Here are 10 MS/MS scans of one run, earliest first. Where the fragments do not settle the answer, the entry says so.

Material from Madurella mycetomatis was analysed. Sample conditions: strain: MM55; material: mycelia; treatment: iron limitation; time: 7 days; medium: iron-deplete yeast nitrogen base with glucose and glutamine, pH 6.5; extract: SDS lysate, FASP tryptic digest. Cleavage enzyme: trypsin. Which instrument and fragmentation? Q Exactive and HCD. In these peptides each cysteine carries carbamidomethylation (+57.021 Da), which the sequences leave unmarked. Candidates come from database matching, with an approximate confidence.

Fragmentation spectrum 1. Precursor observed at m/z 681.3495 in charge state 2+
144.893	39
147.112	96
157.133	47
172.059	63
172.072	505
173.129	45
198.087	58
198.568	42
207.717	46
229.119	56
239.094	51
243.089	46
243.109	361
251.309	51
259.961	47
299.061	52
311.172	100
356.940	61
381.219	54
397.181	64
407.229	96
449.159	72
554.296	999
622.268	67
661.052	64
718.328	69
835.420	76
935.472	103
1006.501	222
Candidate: GNAIATVESSDAVK, probability 85% / other, probability 15%
Molecular formula: C56H96N16O23; Intensity explained: 37%; Taxon: Madurella mycetomatis; Termini: one end was not made by the enzyme
Labelled peaks: 147.11 = y1; 172.07 = b2; 243.11 = b3; 718.33 = y7-NH3; 935.47 = y9; 1006.50 = y10

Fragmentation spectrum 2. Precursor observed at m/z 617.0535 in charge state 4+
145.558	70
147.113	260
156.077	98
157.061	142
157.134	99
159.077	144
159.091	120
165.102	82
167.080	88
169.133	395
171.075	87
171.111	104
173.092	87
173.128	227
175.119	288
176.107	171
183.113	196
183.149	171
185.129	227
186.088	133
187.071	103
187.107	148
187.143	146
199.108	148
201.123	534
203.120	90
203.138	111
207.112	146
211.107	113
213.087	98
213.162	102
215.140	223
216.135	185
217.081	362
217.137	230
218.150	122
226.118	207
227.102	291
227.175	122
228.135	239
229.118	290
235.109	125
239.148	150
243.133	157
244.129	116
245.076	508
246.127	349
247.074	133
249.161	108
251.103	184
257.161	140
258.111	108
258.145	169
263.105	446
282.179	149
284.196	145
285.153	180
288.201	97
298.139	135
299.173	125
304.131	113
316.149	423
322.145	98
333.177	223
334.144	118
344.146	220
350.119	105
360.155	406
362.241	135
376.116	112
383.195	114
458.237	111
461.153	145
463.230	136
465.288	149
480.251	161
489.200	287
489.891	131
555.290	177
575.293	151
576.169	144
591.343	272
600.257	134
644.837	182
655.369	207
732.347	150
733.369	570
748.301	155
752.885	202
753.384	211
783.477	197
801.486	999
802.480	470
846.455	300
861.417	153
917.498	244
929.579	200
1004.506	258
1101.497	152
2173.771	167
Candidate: LMDEVCIVTDEDDKPIGTASKK with an M+1 precursor, probability 90%
Molecular formula: C103H174N26O39S2; Intensity explained: 20%; Taxon: Madurella mycetomatis
Labelled peaks: 147.11 = y1; 217.14 = a2; 360.16 = b3; 362.24 = y3; 465.29 = y9++; 489.20 = b4; 591.34 = y6; 644.84 = y12++; 748.30 = b6; 752.89 = y14++; 753.38 = y14++ isotope; 783.48 = y8-H2O; 801.49 = y8; 929.58 = y9

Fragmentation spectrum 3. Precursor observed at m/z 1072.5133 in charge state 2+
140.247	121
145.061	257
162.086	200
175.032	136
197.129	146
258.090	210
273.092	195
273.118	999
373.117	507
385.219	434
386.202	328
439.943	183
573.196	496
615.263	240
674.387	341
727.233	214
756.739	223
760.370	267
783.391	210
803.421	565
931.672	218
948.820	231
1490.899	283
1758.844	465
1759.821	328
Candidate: SGQIPCDAEGNLVEGTIQQK, probability 90%
Molecular formula: C88H146N26O34S; Intensity explained: 56%; Taxon: Madurella mycetomatis; Termini: one end was not made by the enzyme
Labelled peaks: 145.06 = b2; 273.12 = b3; 373.12 = internal PCD; 385.22 = y3-H2O; 386.20 = b4; 573.20 = internal PCDAE; 674.39 = y6; 803.42 = y7; 1758.84 = y16

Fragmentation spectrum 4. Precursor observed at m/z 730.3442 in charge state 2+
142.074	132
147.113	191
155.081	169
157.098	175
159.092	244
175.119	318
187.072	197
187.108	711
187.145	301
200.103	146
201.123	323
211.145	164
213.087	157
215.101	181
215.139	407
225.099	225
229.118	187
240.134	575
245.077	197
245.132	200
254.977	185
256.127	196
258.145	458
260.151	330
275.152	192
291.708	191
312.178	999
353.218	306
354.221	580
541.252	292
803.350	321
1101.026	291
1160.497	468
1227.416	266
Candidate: ISVDEIFDNDHR, probability 99%
Molecular formula: C62H94N18O23; Intensity explained: 26%; Taxon: Madurella mycetomatis; Termini: one end was not made by the enzyme
Labelled peaks: 175.12 = y1; 201.12 = b2; 312.18 = y2; 541.25 = y4; 803.35 = y6; 1160.50 = y9

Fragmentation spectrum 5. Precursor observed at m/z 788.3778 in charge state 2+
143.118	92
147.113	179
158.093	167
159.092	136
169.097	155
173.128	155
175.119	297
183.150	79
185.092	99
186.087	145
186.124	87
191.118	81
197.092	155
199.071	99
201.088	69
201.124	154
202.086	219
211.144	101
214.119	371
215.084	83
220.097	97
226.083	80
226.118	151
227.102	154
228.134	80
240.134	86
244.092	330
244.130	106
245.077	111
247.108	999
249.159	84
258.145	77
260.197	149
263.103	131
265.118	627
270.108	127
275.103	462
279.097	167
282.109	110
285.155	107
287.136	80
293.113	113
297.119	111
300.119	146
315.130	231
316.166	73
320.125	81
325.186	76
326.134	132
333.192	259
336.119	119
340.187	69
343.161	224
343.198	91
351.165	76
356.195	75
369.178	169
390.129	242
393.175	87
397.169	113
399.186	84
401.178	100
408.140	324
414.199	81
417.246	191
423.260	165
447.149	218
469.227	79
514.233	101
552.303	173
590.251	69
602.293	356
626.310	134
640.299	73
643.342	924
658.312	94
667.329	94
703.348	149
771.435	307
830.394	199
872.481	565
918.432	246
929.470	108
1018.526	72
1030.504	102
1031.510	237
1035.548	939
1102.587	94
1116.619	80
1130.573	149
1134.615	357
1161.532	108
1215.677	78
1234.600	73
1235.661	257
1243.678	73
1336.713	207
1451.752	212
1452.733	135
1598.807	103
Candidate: VNEAMTVYDEYIK with an M+1 precursor, probability 90%
Molecular formula: C70H107N15O24S; Intensity explained: 14%; Taxon: Madurella mycetomatis
Labelled peaks: 147.11 = y1; 186.12 = a2; 197.09 = b2-NH3; 214.12 = b2; 260.20 = y2; 326.13 = b3-NH3; 343.16 = b3; 397.17 = b4-NH3; 414.20 = b4; 423.26 = y3; 552.30 = y4; 667.33 = y5; 830.39 = y6; 929.47 = y7; 1030.50 = y8; 1031.51 = y8 isotope

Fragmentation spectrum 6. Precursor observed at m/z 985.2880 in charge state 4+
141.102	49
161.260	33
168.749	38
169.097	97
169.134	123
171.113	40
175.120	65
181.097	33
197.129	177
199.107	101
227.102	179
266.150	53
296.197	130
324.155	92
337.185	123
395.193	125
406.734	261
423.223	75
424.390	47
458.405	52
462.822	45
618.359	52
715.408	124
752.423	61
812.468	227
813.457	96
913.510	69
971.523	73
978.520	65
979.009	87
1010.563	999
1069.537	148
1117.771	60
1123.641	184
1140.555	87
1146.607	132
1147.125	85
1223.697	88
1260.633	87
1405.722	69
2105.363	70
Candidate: DKVDLFVHDPKEPPVAPAPAPAPEPVVLPTPPASSVVR with an M+2 precursor, probability 90%
Molecular formula: C182H287N45O52; Intensity explained: 79%; Taxon: Madurella mycetomatis
Labelled peaks: 141.10 = internal AP-CO; 169.10 = internal AP; 169.13 = internal PV-CO; 171.11 = internal VA; 175.12 = y1; 181.10 = internal PT-H2O; 197.13 = internal PV; 199.11 = internal PT; 227.10 = b2-NH3; 266.15 = internal PAP; 296.20 = internal PVV; 324.16 = internal EPP; 337.19 = internal APAP; 395.19 = internal PAPE; 406.73 = y8++; 423.22 = internal EPPV; 618.36 = y6; 715.41 = y7; 812.47 = y8; 913.51 = y9; 978.52 = b18++; 1010.56 = y10; 1069.54 = b9; 1123.64 = y11; 1146.61 = b22++; 1405.72 = b12-H2O

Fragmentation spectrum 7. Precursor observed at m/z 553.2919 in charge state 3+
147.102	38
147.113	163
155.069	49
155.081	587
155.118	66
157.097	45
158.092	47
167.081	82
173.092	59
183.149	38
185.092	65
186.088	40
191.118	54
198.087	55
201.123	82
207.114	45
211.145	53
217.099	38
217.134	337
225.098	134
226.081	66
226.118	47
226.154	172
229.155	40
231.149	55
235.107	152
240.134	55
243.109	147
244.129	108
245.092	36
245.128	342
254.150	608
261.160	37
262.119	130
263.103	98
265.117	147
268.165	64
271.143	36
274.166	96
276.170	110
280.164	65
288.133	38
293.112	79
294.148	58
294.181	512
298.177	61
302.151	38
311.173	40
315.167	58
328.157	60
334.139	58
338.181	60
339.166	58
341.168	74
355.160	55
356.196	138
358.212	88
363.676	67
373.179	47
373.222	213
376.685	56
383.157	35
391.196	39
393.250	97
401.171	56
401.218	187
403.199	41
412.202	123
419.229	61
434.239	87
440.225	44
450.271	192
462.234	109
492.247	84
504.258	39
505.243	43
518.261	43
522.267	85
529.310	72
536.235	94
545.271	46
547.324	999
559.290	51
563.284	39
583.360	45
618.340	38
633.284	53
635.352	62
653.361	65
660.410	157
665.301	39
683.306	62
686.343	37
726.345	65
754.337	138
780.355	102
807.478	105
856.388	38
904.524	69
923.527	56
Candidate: YEKDFAPFLPGVFK, probability 99%
Molecular formula: C83H116N16O20; Intensity explained: 42%; Taxon: Madurella mycetomatis; Termini: one end was not made by the enzyme
Labelled peaks: 147.11 = y1; 254.15 = internal PGV; 265.12 = a2; 268.17 = internal LPG; 274.17 = y5++; 276.17 = y2-H2O; 293.11 = b2; 294.18 = y2; 334.14 = internal DFA; 358.21 = internal PFL; 391.20 = internal KDF; 393.25 = y3; 401.22 = internal PGVF; 403.20 = b3-H2O; 450.27 = y4; 462.23 = internal KDFA; 536.24 = b4; 547.32 = y5; 660.41 = y6; 665.30 = b5-H2O; 683.31 = b5; 726.35 = a6; 754.34 = b6; 807.48 = y7; 904.52 = y8

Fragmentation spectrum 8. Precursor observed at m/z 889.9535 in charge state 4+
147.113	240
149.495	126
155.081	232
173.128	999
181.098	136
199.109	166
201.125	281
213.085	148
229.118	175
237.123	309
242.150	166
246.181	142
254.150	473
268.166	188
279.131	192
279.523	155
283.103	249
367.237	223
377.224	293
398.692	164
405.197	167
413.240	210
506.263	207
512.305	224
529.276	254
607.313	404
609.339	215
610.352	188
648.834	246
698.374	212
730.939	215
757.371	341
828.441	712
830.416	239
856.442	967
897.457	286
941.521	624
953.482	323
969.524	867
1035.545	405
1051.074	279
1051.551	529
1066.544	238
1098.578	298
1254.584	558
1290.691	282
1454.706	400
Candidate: TVGDRPMVIQGNADPGVLYGSHAAITEVVTEMVK with an M+2 precursor, probability 65% / TVGDRPMVIQ(deam)GNADPGVLYGSHAAITEVVTEMVK with an M+1 precursor, probability 10% / TVGDRPMVIQGN(deam)ADPGVLYGSHAAITEVVTEMVK with an M+1 precursor, probability 10%
Taxon: Madurella mycetomatis
Labelled peaks for the leading candidate: 147.11 = y1; 155.08 = internal PG; 173.13 = a2; 201.13 = b2; 229.12 = internal EV; 242.15 = internal IQ; 246.18 = y2; 254.15 = internal PGV; 367.24 = internal PGVL; 377.22 = y3; 506.26 = y4; 529.28 = b5; 607.31 = y5; 757.37 = b7; 828.44 = a8; 856.44 = b8; 969.52 = b9; 1035.55 = y9; 1051.07 = y20++; 1290.69 = y12; 1454.71 = b14

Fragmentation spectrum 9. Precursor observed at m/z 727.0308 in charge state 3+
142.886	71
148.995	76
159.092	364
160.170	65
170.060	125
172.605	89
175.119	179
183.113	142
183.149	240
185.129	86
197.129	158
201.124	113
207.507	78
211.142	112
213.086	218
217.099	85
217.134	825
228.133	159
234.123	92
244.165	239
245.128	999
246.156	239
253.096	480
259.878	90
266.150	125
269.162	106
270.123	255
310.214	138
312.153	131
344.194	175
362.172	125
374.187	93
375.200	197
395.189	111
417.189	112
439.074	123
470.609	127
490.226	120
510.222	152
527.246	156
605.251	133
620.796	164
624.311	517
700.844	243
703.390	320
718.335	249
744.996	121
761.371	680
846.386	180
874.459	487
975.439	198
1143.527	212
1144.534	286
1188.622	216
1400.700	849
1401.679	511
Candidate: WTFPFVPDSNLLHGQTYR with an M+1 precursor, probability 90%
Molecular formula: C103H144N26O27; Intensity explained: 31%; Taxon: Madurella mycetomatis
Labelled peaks: 159.09 = imm(W); 175.12 = y1; 270.12 = b2-H2O; 417.19 = b3-H2O; 527.25 = internal PDSNL; 624.31 = y5; 700.84 = y12++; 761.37 = y6; 874.46 = y7; 1188.62 = y10; 1400.70 = y12

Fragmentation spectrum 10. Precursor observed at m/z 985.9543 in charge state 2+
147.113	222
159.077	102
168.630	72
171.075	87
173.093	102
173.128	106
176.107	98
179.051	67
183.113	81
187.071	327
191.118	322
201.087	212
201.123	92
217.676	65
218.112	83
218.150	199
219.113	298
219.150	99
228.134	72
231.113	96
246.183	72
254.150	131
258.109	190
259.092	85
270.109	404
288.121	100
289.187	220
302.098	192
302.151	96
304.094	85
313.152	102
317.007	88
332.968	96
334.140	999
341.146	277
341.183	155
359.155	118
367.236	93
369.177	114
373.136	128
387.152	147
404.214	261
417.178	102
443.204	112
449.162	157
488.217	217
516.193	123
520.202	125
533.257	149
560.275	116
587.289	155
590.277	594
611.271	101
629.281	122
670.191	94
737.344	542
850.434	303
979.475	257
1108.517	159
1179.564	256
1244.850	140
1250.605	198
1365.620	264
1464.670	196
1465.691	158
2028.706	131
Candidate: FADATVDAAEELFGEDAAK with an M+1 precursor, probability 99%
Molecular formula: C86H128N20O33; Intensity explained: 65%; Taxon: Madurella mycetomatis
Labelled peaks: 147.11 = y1; 159.08 = internal AD-CO; 173.09 = internal AT; 187.07 = internal AD; 191.12 = a2; 201.09 = internal AE; 201.12 = y2-NH3; 218.15 = y2; 219.11 = b2; 258.11 = internal ADA; 259.09 = internal EE; 270.11 = internal DAT-H2O; 288.12 = internal DAT; 289.19 = y3; 302.10 = internal GED; 334.14 = b3; 359.16 = internal ADAT; 373.14 = internal GEDA; 387.15 = internal DAAE; 404.21 = y4; 488.22 = b5-H2O; 533.26 = y5; 587.29 = b6-H2O; 590.28 = y6; 737.34 = y7; 850.43 = y8; 979.48 = y9; 1108.52 = y10; 1179.56 = y11; 1365.62 = y13